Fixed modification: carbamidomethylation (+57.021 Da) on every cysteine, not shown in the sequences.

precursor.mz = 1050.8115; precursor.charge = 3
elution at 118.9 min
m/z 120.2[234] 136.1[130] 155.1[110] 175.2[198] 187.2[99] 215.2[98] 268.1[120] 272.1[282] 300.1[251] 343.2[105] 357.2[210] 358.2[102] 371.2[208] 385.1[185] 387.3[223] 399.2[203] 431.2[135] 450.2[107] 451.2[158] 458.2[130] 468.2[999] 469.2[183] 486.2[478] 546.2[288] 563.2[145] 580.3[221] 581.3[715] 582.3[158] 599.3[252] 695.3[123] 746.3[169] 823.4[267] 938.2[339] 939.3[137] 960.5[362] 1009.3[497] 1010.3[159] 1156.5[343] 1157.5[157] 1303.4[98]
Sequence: [+42.0106]-GGDITLFSPSDVPGLYDAFFADQDEFER
Confidence in the match: probable, 90%
Alternative assignments: none in contention
Elemental formula: C143H200N32O49; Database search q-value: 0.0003
What each peak is:
ion	m/z
imm F	120.2
imm Y	136.1
y1	175.2
b3	272.1
b6++	300.1
a4	357.2
b4	385.1
y3	451.2
a5	458.2
b5-H2O	468.2
b5-H2O isotope	469.2
b5	486.2
y4-NH3	563.2
y4	580.3
b6-H2O	581.3
b6-H2O isotope	582.3
b6	599.3
y5	695.3
b7	746.3
y6	823.4
y7	938.2
y7 isotope	939.3
y16++	960.5
y8	1009.3
y8 isotope	1010.3
y9	1156.5
y9 isotope	1157.5

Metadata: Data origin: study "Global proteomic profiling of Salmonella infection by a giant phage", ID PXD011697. Sample: Salmonella phage SPN3US. Proteins were cut into peptides with trypsin. These spectra were measured on Orbitrap Fusion Lumos. Expect fragment mass errors of up to 0.5 m/z.